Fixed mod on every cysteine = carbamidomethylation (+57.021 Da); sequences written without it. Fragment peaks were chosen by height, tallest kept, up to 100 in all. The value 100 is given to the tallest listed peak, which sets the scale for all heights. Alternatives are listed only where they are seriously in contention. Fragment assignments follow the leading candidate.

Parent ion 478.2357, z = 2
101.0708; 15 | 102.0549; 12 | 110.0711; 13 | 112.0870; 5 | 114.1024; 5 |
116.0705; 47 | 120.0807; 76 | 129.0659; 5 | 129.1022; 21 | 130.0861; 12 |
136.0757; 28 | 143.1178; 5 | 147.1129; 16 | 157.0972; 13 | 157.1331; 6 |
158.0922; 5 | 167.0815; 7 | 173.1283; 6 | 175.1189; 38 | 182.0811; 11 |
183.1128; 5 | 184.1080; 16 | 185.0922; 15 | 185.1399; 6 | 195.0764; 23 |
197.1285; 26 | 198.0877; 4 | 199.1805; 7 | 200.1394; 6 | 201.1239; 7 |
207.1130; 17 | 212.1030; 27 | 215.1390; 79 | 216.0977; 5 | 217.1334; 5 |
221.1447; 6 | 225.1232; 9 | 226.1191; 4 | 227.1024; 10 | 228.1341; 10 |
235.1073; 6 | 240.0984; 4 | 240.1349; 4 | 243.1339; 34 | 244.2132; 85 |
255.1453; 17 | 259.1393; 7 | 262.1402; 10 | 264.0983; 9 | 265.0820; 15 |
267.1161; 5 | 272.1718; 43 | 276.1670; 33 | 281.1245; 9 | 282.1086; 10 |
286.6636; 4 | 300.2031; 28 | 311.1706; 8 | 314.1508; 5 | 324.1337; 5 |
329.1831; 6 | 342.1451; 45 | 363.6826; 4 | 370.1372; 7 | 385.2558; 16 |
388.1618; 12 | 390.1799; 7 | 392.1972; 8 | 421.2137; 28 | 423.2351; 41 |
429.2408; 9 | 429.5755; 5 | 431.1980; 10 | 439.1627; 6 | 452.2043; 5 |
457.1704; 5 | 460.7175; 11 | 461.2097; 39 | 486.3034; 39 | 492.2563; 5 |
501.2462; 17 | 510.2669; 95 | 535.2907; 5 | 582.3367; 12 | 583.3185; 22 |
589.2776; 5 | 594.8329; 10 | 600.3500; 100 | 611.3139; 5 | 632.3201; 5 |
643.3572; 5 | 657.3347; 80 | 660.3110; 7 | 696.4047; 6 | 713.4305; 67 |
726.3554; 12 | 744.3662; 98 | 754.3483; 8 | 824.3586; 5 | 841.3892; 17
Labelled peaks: 175.12 [y1 +R], 276.17 [y2 +T], 423.24 [y3 +F], 510.27 [y4 +S], 657.33 [y5 +F], 744.37 [y6 +S], 421.21 [y7++ +P], 212.10 [b2 +NP], 158.09 [y1-NH3], 259.14 [y2-NH3], 492.26 [y4-H2O], 726.36 [y6-H2O], 363.68 [y6-H2O++], 195.08 [b2-NH3], 281.12 [b3-H2O], 282.11 [b3-NH3], 184.11 [a2], 112.09 [immonium R-NH3], 120.08 [immonium F]
Ranking:
1. NPSFSFTR, confident
Elemental formula: C43H62N12O13
Monoisotopic mass: 954.4559 Da
Precursor error: +1.0 ppm
Measured neutral mass: 954.457 Da
Probable co-eluting peptide: ELINTIPR (2+), giving 243.13 [b2], 272.17 [y2], 385.26 [y3], 486.30 [y4], 600.35 [y5], 713.43 [y6]

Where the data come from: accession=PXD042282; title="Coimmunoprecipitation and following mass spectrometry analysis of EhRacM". Species: Entamoeba histolytica HM-1:IMSS. Experimental condition: strain: HM-1:IMSS; material: trophozoites; genotype: empty vector (pEhEx-HA mock); treatment: DSP crosslinking; medium: BIS medium; extract: anti-HA co-immunoprecipitation eluate. Peptides were produced with trypsin as the protease. Which instrument? Orbitrap Fusion Lumos.